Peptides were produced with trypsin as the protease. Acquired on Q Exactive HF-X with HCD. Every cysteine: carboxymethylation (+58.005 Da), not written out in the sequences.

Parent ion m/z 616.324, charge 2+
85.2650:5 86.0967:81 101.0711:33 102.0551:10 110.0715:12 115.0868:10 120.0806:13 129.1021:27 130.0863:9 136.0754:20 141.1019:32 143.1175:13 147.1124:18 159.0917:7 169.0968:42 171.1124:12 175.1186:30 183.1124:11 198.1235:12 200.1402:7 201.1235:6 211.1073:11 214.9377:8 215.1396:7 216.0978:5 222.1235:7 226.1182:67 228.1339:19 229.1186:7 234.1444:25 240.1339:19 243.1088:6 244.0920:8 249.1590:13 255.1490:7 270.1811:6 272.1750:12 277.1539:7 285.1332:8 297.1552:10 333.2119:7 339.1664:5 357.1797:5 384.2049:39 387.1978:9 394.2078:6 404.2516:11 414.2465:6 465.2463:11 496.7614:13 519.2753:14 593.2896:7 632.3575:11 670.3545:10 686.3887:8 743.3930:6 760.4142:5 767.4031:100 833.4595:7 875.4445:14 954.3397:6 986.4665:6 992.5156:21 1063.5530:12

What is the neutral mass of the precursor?
The expression (m/z − 1.00728) × 2 evaluates to 1230.633 Da.

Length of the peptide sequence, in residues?
It has 12 residues.

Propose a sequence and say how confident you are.
APAPQPPSVPDR
Reliability: almost certain

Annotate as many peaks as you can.
imm(Q) (101.0711) | a2 (141.1019) | b2 (169.0968) | y1 (175.1186) | b3-H2O (222.1235) | b3 (240.1339) | APQ internal (297.1552) | y7 2+ (384.2049) | y3 (387.1978) | PAPQ internal (394.2078) | b5 (465.2463) | y9 2+ (496.7614) | PPSVPD internal (593.2896) | y6 (670.3545) | y7 (767.4031) | y9 (992.5156) | y10 (1063.5530)

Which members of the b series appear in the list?
b2, b3 and b5.

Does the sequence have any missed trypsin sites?
Count: 0.

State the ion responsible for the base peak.
The annotation at m/z 767.4031 is y7, which stands for the last 7 residues (PPSVPDR), charge 1+.

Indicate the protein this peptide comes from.
Synaptopodin (SYNPO, A0A8I3X673, Callithrix jacchus), residues 690 to 701.